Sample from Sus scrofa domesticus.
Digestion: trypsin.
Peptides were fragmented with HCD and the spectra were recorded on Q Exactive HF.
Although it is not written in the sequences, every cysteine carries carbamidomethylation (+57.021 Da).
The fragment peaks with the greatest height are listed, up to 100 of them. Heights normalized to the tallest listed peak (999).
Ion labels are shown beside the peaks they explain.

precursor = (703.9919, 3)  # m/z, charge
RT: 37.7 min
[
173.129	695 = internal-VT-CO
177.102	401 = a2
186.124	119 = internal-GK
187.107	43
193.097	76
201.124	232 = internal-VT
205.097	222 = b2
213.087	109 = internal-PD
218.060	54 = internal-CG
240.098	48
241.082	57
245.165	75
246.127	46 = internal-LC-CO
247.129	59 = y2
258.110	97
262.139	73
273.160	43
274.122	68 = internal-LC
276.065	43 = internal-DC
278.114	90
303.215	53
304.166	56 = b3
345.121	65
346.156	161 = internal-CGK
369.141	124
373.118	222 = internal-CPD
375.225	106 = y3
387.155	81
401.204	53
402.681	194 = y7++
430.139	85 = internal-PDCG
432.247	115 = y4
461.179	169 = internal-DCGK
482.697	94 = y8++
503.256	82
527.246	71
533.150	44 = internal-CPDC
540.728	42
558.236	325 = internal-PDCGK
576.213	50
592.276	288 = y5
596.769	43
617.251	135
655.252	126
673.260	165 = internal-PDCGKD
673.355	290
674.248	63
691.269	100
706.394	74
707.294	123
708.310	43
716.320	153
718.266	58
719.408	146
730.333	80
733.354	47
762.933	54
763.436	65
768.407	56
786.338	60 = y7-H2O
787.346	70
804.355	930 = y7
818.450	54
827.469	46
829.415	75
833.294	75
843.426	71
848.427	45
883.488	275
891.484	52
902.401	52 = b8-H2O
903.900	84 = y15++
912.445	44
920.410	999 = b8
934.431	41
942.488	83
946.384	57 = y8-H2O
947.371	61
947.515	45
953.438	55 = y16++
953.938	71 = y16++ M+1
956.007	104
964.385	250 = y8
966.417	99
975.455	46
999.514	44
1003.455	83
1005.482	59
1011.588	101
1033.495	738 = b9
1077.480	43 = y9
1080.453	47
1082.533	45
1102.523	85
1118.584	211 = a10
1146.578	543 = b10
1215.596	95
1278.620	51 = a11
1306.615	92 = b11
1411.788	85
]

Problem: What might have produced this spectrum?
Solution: GFVTERDDILCPDCGKDI (99%)

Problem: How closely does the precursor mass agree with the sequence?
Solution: Theory gives m/z 703.9908; the error is then +1.5 ppm.

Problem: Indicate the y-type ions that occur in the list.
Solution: y2, y3, y4, y5, y7, y8, y9, y15 and y16.

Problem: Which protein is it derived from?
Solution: Four and a half LIM domains 2 (A0A8D0RCU1), residues 316 to 333; it is shared, with other genes numbering 2.